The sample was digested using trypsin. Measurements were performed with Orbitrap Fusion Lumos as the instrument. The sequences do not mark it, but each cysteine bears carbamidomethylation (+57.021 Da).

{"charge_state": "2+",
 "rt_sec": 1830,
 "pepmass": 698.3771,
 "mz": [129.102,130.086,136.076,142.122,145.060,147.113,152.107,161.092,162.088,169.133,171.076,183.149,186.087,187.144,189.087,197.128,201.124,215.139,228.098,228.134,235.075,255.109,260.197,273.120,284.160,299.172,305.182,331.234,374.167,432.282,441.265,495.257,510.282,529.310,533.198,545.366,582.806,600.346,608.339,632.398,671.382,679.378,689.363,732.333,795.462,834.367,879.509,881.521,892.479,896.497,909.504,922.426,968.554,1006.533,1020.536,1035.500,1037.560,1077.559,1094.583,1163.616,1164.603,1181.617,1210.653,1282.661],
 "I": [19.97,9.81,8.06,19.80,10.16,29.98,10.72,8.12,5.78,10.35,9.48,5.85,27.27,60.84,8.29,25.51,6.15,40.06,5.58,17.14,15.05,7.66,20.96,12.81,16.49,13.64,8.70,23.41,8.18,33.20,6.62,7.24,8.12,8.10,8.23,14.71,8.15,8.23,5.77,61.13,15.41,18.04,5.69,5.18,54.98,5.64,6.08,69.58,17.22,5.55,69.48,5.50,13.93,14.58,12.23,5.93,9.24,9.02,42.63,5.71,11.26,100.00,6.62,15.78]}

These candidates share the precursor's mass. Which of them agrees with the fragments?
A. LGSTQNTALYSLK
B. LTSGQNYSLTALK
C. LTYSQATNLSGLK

The peptide is LTSGQNYSLTALK (B). Matches (b and y ions) = 6 for A, 13 for B and 5 for C.

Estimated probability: 0.99
Peaks accounted for: y11 = 1181.62 | y8 = 909.50 | y6 = 632.40 | a2 = 187.14 | y7 = 795.46 | y10 = 1094.58 | b2 = 215.14 | y4 = 432.28 | y1 = 147.11 | internal GQ = 186.09 | b2-H2O = 197.13 | y3 = 331.23 | y2 = 260.20 | y1-H2O = 129.10 | y8-NH3 = 892.48 | b3-H2O = 284.16 | y12 = 1282.66 | y5 = 545.37 | internal SGQ = 273.12 | y9-NH3 = 1020.54 | internal SG = 145.06 | y1-NH3 = 130.09 | internal TS-H2O = 171.08 | y9 = 1037.56 | y10-NH3 = 1077.56 | internal TS = 189.09 | internal TSGQ = 374.17 | internal TS-CO = 161.09 | y9-H2O^2+ = 510.28 | imm(Y) = 136.08 | internal SGQ-H2O = 255.11 | internal SL = 201.12 | b8-NH3 = 834.37